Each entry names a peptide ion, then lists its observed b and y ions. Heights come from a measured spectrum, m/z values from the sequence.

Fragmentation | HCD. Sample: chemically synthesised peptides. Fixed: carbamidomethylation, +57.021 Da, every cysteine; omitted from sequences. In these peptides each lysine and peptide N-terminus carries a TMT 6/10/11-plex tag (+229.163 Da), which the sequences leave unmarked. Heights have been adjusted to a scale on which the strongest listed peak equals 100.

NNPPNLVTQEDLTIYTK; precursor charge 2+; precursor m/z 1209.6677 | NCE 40
344.213 59 b1
376.276 49 y1
458.256 100 b2
477.323 39 y2
555.309 30 b3
640.387 56 y3
753.471 17 y4
766.405 18 b5
854.518 26 y5
879.489 33 b6
967.603 23 y6
978.557 28 b7
981.043 19 y15^2+
1082.630 10 y7
1211.672 9 y8
1440.778 19 y10
1451.733 10 b11

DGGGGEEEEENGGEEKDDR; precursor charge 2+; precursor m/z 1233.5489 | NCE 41
175.119 87 y1
290.146 100 y2
345.197 61 b1
402.219 18 b2
405.173 7 y3
459.240 14 b3
516.262 17 b4
573.283 25 b5
702.326 30 b6
762.431 12 y4
831.368 30 b7
891.473 8 y5
960.411 42 b8
1061.454 14 y18^2+
1077.537 6 y7
1089.453 18 b9
1134.559 31 y8
1218.496 8 b10

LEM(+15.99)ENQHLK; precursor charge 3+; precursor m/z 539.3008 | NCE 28
313.713 49 y3^2+
343.254 3 b1
376.276 81 y1
377.742 6 y4^2+
434.764 23 y5^2+
472.297 9 b2
489.360 100 y2
499.285 3 y6^2+
564.271 70 b7^2+
572.803 5 y7^2+
619.332 9 b3
620.813 25 b8^2+
626.419 42 y3
637.324 3 y8^2+
748.375 12 b4
754.477 3 y4
862.418 10 b5
990.476 19 b6

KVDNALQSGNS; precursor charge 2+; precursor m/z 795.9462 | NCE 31
220.093 5 y2
364.146 5 y4
492.205 6 y5
493.805 31 b5^2+
550.347 49 b6^2+
587.428 8 b1
614.377 100 b7^2+
657.893 40 b8^2+
686.403 25 b9^2+
743.425 55 b10^2+
790.369 3 y8
801.523 25 b3
915.566 10 b4
986.604 26 b5
1099.688 43 b6
1227.746 24 b7
1314.778 2 b8
1371.800 4 b9

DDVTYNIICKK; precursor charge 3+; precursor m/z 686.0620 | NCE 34
345.197 38 b1
367.270 12 y2^2+
376.276 46 y1
447.286 36 y3^2+
460.224 100 b2
503.828 40 y4^2+
559.292 25 b3
560.370 16 y5^2+
617.391 20 y6^2+
660.340 32 b4
698.923 17 y7^2+
733.534 9 y2
749.447 19 y8^2+
798.981 33 y9^2+
823.404 14 b5
840.955 10 b10^2+
856.495 13 y10^2+
893.564 27 y3
937.446 27 b6
1006.648 16 y4
1050.531 11 b7
1119.732 2 y5
1163.615 4 b8
1233.775 2 y6

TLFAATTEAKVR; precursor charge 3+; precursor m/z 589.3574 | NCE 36
175.119 94 y1
274.187 9 y2
316.226 3 y3^2+
331.218 52 b1
351.745 91 y4^2+
444.302 49 b2
466.790 14 y6^2+
517.314 15 y7^2+
552.832 17 y8^2+
588.351 34 y9^2+
591.370 61 b3
631.445 5 y3
661.885 45 y10^2+
662.407 100 b4
702.482 14 y4
718.427 41 y11^2+
733.445 48 b5
746.942 35 b10^2+
796.477 35 b11^2+
831.525 11 y5
834.492 12 b6
932.573 14 y6
935.540 3 b7
1033.620 14 y7
1064.583 8 b8
1104.657 13 y8
1135.620 3 b9
1175.695 13 y9
1322.763 5 y10